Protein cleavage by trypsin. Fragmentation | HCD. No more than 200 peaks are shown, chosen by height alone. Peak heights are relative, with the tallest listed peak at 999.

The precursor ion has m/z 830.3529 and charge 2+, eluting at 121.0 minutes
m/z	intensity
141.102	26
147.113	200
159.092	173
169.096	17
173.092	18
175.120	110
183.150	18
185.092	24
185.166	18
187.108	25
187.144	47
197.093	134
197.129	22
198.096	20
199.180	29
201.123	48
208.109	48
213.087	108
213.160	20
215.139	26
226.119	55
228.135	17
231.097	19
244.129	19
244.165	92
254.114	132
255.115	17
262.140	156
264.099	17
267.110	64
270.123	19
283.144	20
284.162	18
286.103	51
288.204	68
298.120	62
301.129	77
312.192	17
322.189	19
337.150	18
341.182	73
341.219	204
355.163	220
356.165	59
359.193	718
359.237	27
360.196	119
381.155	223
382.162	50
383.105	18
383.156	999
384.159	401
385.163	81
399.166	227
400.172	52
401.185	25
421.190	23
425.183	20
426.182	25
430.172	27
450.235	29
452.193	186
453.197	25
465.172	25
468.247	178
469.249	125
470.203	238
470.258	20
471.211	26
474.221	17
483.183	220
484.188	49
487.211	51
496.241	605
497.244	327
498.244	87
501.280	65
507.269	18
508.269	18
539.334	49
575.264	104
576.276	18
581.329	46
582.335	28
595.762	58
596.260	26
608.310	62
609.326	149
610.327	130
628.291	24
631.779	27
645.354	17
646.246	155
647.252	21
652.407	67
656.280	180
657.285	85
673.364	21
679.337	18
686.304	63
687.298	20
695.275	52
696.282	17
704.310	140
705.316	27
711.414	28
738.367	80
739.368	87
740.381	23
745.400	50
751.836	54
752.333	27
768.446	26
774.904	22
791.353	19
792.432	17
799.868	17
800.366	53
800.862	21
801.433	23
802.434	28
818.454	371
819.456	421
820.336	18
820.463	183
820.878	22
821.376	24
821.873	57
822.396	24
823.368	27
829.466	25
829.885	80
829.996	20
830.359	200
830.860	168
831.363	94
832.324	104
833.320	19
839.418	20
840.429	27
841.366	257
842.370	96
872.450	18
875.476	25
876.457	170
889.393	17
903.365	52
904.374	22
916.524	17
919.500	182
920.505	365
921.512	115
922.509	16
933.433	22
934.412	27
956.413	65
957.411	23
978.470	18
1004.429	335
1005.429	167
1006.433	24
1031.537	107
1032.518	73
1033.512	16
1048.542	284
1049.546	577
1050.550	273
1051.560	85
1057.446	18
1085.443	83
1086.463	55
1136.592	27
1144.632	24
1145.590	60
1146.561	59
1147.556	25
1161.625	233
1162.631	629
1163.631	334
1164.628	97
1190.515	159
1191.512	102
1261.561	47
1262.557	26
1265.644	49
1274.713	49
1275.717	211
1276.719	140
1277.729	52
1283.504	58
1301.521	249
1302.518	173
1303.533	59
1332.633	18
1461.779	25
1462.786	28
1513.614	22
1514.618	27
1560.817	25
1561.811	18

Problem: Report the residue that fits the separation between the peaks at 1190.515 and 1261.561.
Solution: Between the peaks lies a gap of 71.046, matching alanine (A), for which the residue mass is 71.037.

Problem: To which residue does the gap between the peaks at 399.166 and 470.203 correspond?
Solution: The peaks are 71.037 apart, matching alanine (A) with residue mass 71.037.

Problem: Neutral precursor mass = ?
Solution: The expression (m/z − 1.00728) × 2 evaluates to 1658.691 Da.

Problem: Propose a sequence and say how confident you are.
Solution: (pyro)-QWTAWYHETDPDK, good, 90%

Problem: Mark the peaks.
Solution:
147.113: y1
159.092: immonium W
244.129: y2-H2O
262.140: y2
270.123: a2
298.120: b2
341.182: y3-H2O
359.193: y3
360.196: y3 13C
381.155: b3-H2O
382.162: b3-H2O 13C
399.166: b3
400.172: b3 13C
421.190: y7 2+
430.172: int YHE
452.193: b4-H2O
453.197: b4-H2O 13C
470.203: b4
471.211: b4 13C
474.221: y4
483.183: int HETD
484.188: int HETD 13C
487.211: int WYH
575.264: y5
595.762: y9 2+
596.260: y9 2+ 13C
628.291: a5
656.280: b5
657.285: b5 13C
686.304: y6-H2O
704.310: y6
705.316: y6 13C
823.368: y7-H2O
830.359: precursor 2+
830.860: precursor 2+ 13C
831.363: precursor 2+ 13C2
841.366: y7
842.370: y7 13C
956.413: b7
957.411: b7 13C
1004.429: y8
1005.429: y8 13C
1006.433: y8 13C2
1057.446: a8
1085.443: b8
1190.515: y9
1191.512: y9 13C
1261.561: y10
1262.557: y10 13C
1283.504: b10-H2O
1301.521: b10
1302.518: b10 13C
1303.533: b10 13C2
1513.614: b12
1514.618: b12 13C